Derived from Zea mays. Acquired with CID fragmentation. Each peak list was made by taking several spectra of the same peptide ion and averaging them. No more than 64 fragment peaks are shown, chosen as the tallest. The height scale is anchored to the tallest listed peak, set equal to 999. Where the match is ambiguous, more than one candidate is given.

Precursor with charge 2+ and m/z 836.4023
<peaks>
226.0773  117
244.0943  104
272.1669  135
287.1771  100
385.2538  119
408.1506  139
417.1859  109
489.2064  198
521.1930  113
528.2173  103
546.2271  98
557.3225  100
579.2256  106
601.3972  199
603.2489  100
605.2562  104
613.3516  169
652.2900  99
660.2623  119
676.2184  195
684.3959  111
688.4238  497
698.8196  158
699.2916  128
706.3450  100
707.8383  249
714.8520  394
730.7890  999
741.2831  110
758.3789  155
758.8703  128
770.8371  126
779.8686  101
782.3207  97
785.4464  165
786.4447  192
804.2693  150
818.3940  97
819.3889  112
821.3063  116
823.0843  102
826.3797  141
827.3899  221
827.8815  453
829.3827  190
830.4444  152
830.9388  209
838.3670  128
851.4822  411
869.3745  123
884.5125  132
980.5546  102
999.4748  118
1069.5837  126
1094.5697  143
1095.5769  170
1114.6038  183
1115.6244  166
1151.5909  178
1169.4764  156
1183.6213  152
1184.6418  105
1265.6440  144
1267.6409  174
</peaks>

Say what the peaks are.
ion	m/z
y5	601.40
y6	688.42
y7	851.48
y9	1094.57
y10	1151.59
y11	1265.64
y12^2	714.85
b2	244.09
b4	521.19
b7	821.31
y12-NH3^2	706.35
b2-H2O	226.08
b6-NH3	676.22
b7-NH3	804.27
parent-H2O^2	827.39
parent-NH3^2	827.88
y9 isotope	1095.58

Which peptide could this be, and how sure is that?
NEYNGDQYSTLLVR
Certainty: very strong, 99%
Not ruled out: none